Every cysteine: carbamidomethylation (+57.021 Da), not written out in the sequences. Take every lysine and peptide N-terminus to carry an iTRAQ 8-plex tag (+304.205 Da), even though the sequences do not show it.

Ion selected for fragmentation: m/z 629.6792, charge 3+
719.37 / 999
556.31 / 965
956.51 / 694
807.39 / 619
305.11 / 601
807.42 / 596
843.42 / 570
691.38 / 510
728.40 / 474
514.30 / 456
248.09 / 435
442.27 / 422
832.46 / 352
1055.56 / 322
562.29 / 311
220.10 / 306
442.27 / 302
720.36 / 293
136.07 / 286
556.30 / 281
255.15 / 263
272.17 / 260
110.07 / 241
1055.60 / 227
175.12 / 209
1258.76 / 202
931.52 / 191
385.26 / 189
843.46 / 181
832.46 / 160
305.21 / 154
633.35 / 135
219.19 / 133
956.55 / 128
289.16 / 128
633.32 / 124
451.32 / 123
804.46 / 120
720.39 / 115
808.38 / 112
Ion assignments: 175.12 = y1 | 272.17 = y2 | 385.26 = y3 | 514.30 = y4 | 728.40 = y6 | 843.42 = y7 | 956.51 = y8 | 1055.56 = y9 | 442.27 = b1 | 556.31 = b2 | 719.37 = b3 | 832.46 = b4 | 931.52 = b5 | 255.15 = y2-NH3 | 691.38 = a3 | 110.07 = imm H | 136.07 = imm Y | 305.21 = tag ion
Candidate: HNYLVLDVDEIPR
Reliability: high, 99%
Theoretical neutral mass: 1886.0205 Da; Share of listed intensity explained: 56%; Bond coverage: 11 of 12; Protein match: Acetolactate synthase (Ahy_A08g041222, A0A445C208); Taxon: Arachis hypogaea; Precursor neutral mass: 1886.016 Da; Stretches of unproven order: V8-D9

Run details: The sample analysed here came from Arachis hypogaea. Recorded for this sample: run type: fraction series; material: shell; extract: high-pH reversed-phase peptide fraction; itraq channels: mixed treatment conditions. Proteins were digested with trypsin. MS used: TripleTOF 5600.